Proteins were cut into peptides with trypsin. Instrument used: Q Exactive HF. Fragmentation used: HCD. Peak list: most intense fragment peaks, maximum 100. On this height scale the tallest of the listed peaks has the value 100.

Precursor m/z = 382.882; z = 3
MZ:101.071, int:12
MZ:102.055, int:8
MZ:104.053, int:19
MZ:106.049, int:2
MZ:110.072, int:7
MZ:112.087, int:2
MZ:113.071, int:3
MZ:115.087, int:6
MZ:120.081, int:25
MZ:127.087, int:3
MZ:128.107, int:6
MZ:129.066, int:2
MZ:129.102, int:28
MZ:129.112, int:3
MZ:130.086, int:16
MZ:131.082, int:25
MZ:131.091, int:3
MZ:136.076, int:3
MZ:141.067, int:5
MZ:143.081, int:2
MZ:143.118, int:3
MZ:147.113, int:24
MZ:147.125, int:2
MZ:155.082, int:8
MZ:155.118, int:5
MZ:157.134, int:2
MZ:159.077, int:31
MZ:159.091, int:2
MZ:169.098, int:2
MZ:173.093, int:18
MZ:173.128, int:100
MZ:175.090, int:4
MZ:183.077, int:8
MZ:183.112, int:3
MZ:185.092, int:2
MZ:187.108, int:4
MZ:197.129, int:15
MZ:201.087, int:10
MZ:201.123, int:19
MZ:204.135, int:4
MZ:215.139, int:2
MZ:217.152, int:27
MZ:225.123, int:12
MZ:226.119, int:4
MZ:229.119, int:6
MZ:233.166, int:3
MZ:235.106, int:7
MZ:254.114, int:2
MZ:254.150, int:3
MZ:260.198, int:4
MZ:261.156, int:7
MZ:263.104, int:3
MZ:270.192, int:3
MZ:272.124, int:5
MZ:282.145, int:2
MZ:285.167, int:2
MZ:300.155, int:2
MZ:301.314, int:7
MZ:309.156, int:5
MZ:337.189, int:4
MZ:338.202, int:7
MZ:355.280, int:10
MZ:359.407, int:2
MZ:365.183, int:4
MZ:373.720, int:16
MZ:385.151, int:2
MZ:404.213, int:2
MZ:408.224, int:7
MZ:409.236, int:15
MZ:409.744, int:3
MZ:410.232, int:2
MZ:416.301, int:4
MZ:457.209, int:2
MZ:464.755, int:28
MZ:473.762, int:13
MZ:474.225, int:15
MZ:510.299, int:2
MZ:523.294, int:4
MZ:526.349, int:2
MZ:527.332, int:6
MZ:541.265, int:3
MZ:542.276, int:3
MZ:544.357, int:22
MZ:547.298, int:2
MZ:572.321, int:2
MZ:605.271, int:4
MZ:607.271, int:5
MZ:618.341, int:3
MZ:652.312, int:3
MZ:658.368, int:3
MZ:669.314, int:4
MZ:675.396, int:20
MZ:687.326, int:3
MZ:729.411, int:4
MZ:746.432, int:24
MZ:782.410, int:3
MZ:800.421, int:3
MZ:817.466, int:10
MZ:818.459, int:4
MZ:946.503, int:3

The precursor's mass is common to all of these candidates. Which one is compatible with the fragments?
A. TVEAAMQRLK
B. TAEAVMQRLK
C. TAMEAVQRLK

Answer: A
Matches among the b and y ions: 14 for A, 8 for B and 6 for C.

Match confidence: 0.99
Fragment assignments:
- y1, 147.113
- y2, 260.198
- y3, 416.301
- y4, 544.357
- y5, 675.396
- y5^2+, 338.202
- y6, 746.432
- y6^2+, 373.720
- y7, 817.466
- y7^2+, 409.236
- y8, 946.503
- y8^2+, 473.762
- y9^2+, 523.294
- b2, 201.123
- y1-H2O, 129.102
- y1-NH3, 130.086
- y4-H2O, 526.349
- y4-NH3, 527.332
- y5-NH3, 658.368
- y6-NH3, 729.411
- y8-H2O^2+, 464.755
- b2-H2O, 183.112
- a2, 173.128
- internal AA-CO, 115.087
- internal AA, 143.081
- internal EA-CO, 173.093
- internal EA-H2O, 183.077
- internal EA, 201.087
- internal VE, 229.119
- internal EAA-H2O, 254.114
- internal RL, 270.192
- internal EAA, 272.124
- internal VEA-H2O, 282.145
- internal QR, 285.167
- internal VEA, 300.155
- imm. Q, 101.071
- imm. E, 102.055
- imm. M, 104.053
- imm. R-NH3, 112.087
- imm. R, 129.112
- y1-NH3 13C, 131.091